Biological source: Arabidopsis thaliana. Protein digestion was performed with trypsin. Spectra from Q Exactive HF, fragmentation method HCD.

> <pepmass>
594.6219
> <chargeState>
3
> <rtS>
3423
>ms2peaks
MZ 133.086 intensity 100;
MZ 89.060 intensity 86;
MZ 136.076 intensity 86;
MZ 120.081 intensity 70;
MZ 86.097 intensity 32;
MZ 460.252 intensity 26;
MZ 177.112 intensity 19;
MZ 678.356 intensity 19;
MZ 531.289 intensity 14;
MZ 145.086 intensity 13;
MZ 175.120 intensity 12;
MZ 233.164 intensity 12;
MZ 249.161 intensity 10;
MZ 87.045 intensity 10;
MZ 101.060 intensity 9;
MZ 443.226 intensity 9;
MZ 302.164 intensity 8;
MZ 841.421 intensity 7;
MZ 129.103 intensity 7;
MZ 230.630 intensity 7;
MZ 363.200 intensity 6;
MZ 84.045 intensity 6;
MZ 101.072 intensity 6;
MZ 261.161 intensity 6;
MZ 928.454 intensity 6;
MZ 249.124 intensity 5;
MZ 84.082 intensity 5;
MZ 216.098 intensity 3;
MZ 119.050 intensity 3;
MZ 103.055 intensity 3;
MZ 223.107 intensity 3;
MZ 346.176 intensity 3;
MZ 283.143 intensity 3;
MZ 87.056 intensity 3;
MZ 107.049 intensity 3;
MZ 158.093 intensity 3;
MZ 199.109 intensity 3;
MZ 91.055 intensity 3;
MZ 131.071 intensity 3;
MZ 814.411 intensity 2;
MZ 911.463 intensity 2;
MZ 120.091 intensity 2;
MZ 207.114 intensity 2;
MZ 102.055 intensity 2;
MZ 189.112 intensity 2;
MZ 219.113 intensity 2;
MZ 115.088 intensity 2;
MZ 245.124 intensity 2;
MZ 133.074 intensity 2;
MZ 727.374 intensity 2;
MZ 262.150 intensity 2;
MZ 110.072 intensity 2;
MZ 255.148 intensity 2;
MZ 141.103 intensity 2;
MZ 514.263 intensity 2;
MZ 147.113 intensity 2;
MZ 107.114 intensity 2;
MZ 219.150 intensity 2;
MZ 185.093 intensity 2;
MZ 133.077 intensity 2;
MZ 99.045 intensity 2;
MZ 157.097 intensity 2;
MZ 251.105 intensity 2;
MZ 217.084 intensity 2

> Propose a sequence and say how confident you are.
LFTSQNYSYFAPTSR
Est. probability: 0.99
Alternative assignments: none in contention

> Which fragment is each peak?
{"84.045": "imm. Q-NH3", "86.097": "imm. L/I", "87.056": "imm. N", "101.072": "imm. Q", "120.081": "imm. F", "136.076": "imm. Y", "158.093": "y1-NH3", "175.120": "y1", "199.109": "int(PT)", "216.098": "int(SQ)", "219.113": "int(FA)", "223.107": "int(YS-CO)", "230.630": "y4²⁺", "233.164": "a2", "245.124": "y2-NH3", "249.124": "int(FT)", "251.105": "int(YS)", "261.161": "b2", "262.150": "y2", "346.176": "y3-NH3", "363.200": "y3", "443.226": "y4-NH3", "460.252": "y4", "514.263": "y5-NH3", "531.289": "y5", "678.356": "y6", "841.421": "y7", "928.454": "y8"}

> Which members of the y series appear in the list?
y1, y2, y3, y4, y5, y6, y7 and y8.

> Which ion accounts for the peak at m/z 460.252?
What appears at m/z 460.252 is y4, namely the last 4 residues (PTSR), charge 1+.